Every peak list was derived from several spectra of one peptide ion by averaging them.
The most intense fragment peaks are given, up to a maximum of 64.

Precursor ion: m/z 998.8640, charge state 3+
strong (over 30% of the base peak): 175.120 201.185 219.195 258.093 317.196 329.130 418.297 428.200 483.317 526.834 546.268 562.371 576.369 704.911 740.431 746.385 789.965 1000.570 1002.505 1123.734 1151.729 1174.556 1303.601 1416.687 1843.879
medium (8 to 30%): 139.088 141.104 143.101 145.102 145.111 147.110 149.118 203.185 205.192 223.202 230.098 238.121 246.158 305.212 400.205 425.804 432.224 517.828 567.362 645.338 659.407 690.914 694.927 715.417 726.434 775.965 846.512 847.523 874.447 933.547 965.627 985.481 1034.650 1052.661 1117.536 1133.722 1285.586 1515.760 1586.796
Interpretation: [+304.2054]-LK[+304.2054]DSVPC[+57.0215]AVIEGDQQTVNDAAR, probability 99%
Modified residues: an iTRAQ 8-plex tag on the N-terminus, an iTRAQ 8-plex tag on K2 and carbamidomethylation on C7
Molecular formula: C112[13C]14H212N36[15N]2O43S
Calculated monoisotopic mass: 2993.5702 Da
Explained intensity: 75%
From protein: Hydrogenase maturation factor HypB (hypB, P0AAN3)
Position in protein: 128-149
Taxon: Escherichia coli
Ion assignments:
175.120	y1
230.098	int(PC[+57.0215]-CO)
246.158	y2
258.093	int(PC[+57.0215])
305.212	cleaved tag
317.196	y3
329.130	int(PC[+57.0215]A)
418.297	b1
425.804	b2++
428.200	int(VPC[+57.0215]A)
432.224	y4
483.317	b3++
517.828	b4-H2O++
526.834	b4++
546.268	y5
567.362	b5-H2O++
576.369	b5++
645.338	y6
704.911	b7++
740.431	b8++
746.385	y7
789.965	b9++
846.512	b10++
874.447	y8
965.627	b3
985.481	y9-NH3
1002.505	y9
1034.650	b4-H2O
1052.661	b4
1117.536	y10
1123.734	a5
1133.722	b5-H2O
1151.729	b5
1174.556	y11
1285.586	y12-H2O
1303.601	y12
1416.687	y13
1515.760	y14
1586.796	y15
1843.879	y17

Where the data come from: This sample is of Escherichia coli origin. Fragmentation used: HCD.